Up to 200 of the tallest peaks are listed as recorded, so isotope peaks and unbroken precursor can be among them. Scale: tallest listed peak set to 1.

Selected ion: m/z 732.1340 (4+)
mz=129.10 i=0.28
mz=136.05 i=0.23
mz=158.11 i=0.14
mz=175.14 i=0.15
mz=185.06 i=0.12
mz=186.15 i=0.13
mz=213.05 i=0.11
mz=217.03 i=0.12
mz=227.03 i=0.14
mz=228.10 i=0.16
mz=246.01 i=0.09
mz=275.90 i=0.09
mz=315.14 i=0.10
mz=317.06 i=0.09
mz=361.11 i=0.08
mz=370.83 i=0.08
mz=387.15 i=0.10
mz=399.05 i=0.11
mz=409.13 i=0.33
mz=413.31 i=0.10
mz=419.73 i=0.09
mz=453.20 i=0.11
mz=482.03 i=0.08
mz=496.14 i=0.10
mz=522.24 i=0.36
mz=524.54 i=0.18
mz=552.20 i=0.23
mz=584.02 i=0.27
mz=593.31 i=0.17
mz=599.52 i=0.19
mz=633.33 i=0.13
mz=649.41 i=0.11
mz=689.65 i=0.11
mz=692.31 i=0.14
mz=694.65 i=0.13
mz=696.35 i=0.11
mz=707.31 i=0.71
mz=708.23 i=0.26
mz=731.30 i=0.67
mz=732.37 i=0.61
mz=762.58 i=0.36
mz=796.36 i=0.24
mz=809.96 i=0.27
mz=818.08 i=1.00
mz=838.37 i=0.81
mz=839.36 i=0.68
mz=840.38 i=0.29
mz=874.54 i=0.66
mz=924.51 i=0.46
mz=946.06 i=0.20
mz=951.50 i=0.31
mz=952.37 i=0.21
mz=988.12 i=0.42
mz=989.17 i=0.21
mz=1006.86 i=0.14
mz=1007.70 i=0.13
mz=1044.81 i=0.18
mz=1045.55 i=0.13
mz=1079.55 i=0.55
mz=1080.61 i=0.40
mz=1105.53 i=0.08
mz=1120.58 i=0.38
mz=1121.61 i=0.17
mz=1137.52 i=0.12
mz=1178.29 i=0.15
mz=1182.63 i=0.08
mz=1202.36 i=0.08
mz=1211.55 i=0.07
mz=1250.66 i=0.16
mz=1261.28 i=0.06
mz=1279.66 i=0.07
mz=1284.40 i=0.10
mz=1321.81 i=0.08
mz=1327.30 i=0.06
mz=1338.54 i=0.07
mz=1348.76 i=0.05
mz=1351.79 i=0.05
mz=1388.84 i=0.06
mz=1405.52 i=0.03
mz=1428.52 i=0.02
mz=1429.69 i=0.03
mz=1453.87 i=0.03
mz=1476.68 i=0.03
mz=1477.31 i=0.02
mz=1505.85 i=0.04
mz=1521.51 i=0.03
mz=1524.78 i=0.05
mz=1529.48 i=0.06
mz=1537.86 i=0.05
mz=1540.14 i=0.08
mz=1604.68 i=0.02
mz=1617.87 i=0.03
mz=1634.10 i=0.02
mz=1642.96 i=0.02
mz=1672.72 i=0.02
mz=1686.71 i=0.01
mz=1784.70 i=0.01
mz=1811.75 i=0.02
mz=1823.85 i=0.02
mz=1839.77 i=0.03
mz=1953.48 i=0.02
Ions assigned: 175.14 -> y1+ +R; 409.13 -> y3+ +FS; 522.24 -> y4+ +I; 593.31 -> y5+ +A; 707.31 -> y6+ +N; 838.37 -> y7+ +M; 419.73 -> y7++; 951.50 -> y8+ +L; 1079.55 -> y9+ +Q; 453.20 -> b4+; 227.03 -> b4++; 552.20 -> b5+ +V; 1120.58 -> b11+; 689.65 -> b13++ +KE; 818.08 -> b15++ +EQ; 874.54 -> b16++ +I; 988.12 -> b18++ +VQ; 1044.81 -> b19++ +L; 158.11 -> y1-NH3+; 692.31 -> b7-H2O+; 708.23 -> y6+ isotope; 952.37 -> y8+ isotope; 1080.61 -> y9+ isotope; 1121.61 -> b11+ isotope
Best candidate: LSDHVGTEPALKEEQIVQLMNAIFSR (secure)
Mods: none
Formula: C128H209N35O41S
Calculated monoisotopic mass: 2924.5066 Da
Error: +0.1 ppm
Bond coverage: 14 of 25
Neutral mass: 2924.507 Da
Residues the ladder does not order: L1-H4, G6-L11, K12-E13, E14-Q15, F24-S25

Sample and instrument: The sample was sourced from Xenopus laevis. Sample conditions: material: egg extract; extract: biotinylated H3.3 N-terminal tail peptide pull-down, streptavidin beads. Proteins were proteolysed with trypsin. Peptides were fragmented with HCD and the spectra were recorded on Orbitrap Fusion. Fragment masses are of low resolution, good to about 0.5 m/z.